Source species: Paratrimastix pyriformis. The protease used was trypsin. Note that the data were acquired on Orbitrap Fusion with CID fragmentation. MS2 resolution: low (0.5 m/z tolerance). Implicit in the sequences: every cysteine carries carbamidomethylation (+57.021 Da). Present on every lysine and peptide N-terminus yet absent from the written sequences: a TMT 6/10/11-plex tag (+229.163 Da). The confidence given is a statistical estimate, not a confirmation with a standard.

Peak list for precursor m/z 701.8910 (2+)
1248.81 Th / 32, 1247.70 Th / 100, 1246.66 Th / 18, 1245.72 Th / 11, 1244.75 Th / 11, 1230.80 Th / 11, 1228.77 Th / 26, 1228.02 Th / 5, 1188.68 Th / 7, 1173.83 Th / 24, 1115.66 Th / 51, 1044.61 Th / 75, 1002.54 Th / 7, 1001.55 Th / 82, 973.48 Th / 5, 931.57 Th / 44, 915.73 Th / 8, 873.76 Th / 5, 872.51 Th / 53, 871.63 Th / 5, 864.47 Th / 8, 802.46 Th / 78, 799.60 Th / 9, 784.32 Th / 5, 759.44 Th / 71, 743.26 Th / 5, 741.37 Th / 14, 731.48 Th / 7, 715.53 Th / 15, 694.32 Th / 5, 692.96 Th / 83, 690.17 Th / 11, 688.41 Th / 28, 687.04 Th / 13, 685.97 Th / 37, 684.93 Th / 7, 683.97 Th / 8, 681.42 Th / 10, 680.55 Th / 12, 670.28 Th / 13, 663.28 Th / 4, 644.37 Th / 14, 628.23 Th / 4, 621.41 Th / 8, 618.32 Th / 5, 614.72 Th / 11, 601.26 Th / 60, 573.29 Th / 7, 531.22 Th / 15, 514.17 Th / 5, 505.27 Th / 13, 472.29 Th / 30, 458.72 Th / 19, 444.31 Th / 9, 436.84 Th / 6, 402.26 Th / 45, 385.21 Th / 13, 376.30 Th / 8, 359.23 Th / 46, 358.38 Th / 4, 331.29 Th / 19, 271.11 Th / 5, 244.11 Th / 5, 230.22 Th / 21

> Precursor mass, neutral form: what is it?
Subtract 1.00728 from the m/z and multiply the result by 2: 1401.767 Da.

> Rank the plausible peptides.
ELESAIENIR [0.99]

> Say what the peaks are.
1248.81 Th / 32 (unassigned), 1247.70 Th / 100 (unassigned), 1246.66 Th / 18 (unassigned), 1245.72 Th / 11 (unassigned), 1244.75 Th / 11 (unassigned), 1230.80 Th / 11 (unassigned), 1228.77 Th / 26 (b9), 1228.02 Th / 5 (unassigned), 1188.68 Th / 7 (unassigned), 1173.83 Th / 24 (unassigned), 1115.66 Th / 51 (b8), 1044.61 Th / 75 (y9), 1002.54 Th / 7 (b7 isotope), 1001.55 Th / 82 (b7), 973.48 Th / 5 (a7), 931.57 Th / 44 (y8), 915.73 Th / 8 (unassigned), 873.76 Th / 5 (unassigned), 872.51 Th / 53 (b6), 871.63 Th / 5 (unassigned), 864.47 Th / 8 (unassigned), 802.46 Th / 78 (y7), 799.60 Th / 9 (unassigned), 784.32 Th / 5 (unassigned), 759.44 Th / 71 (b5), 743.26 Th / 5 (unassigned), 741.37 Th / 14 (b5-H2O), 731.48 Th / 7 (a5), 715.53 Th / 15 (y6), 694.32 Th / 5 (unassigned), 692.96 Th / 83 (parent-H2O^2+), 690.17 Th / 11 (unassigned), 688.41 Th / 28 (b4), 687.04 Th / 13 (unassigned), 685.97 Th / 37 (unassigned), 684.93 Th / 7 (unassigned), 683.97 Th / 8 (unassigned), 681.42 Th / 10 (unassigned), 680.55 Th / 12 (unassigned), 670.28 Th / 13 (b4-H2O), 663.28 Th / 4 (unassigned), 644.37 Th / 14 (y5), 628.23 Th / 4 (unassigned), 621.41 Th / 8 (unassigned), 618.32 Th / 5 (unassigned), 614.72 Th / 11 (unassigned), 601.26 Th / 60 (b3), 573.29 Th / 7 (a3), 531.22 Th / 15 (y4), 514.17 Th / 5 (unassigned), 505.27 Th / 13 (unassigned), 472.29 Th / 30 (b2), 458.72 Th / 19 (unassigned), 444.31 Th / 9 (a2), 436.84 Th / 6 (unassigned), 402.26 Th / 45 (y3), 385.21 Th / 13 (y3-NH3), 376.30 Th / 8 (unassigned), 359.23 Th / 46 (b1), 358.38 Th / 4 (y6^2+), 331.29 Th / 19 (a1), 271.11 Th / 5 (y2-NH3), 244.11 Th / 5 (unassigned), 230.22 Th / 21 (unassigned)

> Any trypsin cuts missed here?
No.